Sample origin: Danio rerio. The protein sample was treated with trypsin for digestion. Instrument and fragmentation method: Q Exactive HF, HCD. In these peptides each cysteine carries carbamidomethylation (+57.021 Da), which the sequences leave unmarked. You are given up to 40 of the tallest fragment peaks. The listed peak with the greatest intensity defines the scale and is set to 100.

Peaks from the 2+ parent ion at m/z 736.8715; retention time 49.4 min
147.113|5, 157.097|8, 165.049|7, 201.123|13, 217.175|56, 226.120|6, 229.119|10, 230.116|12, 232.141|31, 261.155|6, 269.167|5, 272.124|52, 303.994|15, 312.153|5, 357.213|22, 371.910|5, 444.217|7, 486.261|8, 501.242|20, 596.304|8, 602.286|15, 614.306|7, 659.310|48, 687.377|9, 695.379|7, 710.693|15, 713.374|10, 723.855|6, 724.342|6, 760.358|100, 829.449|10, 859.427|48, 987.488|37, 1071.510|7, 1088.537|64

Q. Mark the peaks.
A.
* 232.141 = y2 +GR
* 444.217 = y4 +PD
* 501.242 = y5 +G
* 602.286 = y6 +T
* 659.310 = y7 +G
* 760.358 = y8 +T
* 859.427 = y9 +V
* 987.488 = y10 +Q
* 1088.537 = y11 +T
* 157.097 = b2 +GV
* 272.124 = b3 +D
* 486.261 = b5 +IT
* 614.306 = b6 +Q
* 713.374 = b7 +V
* 1071.510 = y11-NH3
* 596.304 = b6-H2O
* 695.379 = b7-H2O
* 201.123 = int(VT)
* 229.119 = int(DI)

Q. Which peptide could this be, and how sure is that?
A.
1) GVDITQVTGTGPDGR | firm

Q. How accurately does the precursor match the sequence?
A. Compared with the calculated m/z (736.8706), the error amounts to +1.2 ppm.